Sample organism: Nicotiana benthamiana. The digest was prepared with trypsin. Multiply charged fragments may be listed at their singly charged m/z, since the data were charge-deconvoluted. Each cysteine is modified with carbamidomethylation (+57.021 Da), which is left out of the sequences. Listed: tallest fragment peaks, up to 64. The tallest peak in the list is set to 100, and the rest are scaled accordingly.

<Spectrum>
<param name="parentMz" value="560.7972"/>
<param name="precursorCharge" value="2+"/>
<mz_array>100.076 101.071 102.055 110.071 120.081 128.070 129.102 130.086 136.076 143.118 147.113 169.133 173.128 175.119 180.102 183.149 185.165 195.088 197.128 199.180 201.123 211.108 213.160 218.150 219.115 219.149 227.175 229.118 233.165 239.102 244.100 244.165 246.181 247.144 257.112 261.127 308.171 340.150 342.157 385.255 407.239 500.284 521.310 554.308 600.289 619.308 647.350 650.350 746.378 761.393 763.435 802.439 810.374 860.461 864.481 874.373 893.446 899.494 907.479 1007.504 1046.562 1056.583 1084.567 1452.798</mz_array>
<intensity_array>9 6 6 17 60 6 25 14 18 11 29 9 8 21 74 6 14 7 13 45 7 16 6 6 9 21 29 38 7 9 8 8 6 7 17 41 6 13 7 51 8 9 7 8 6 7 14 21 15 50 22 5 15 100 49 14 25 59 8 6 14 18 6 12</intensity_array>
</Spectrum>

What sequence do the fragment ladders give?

Neutral mass 1119.580 Da (precursor m/z 560.7972, 2+).

From the C-terminus, the y series, with water plus one proton (19.018) as its origin:
y1 175.119: +156.101 = R
y3 385.255: +210.136 = tentatively L/I + P, order unknown
y4 500.284: +115.029 = D
y5 647.350: +147.066 = F
y6 761.393: +114.043 = N
y7 860.461: +99.068 = V
y8 1007.504: +147.043 = M(+15.99)
Beyond the last y ion, up to the whole peptide (MH+): 113.08 = L/I

Putting the steps together: LM[+15.9949]VNFD<gap 210.136>R. This is not a full sequence. Each L may be isoleucine.

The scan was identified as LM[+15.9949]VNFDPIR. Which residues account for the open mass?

210.136 Da is PI, whose residues add up to 210.137.
Peptide mass: 1119.575 Da (calculated).

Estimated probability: 0.99
Labelled peaks:
| m/z | ion |
|---|---|
| 120.08 | immonium F |
| 175.12 | y1 |
| 197.13 | b2-CH4SO |
| 261.13 | b2 |
| 385.26 | y3 |
| 500.28 | y4 |
| 647.35 | y5 |
| 761.39 | y6 |
| 860.46 | y7 |
| 1007.50 | y8 |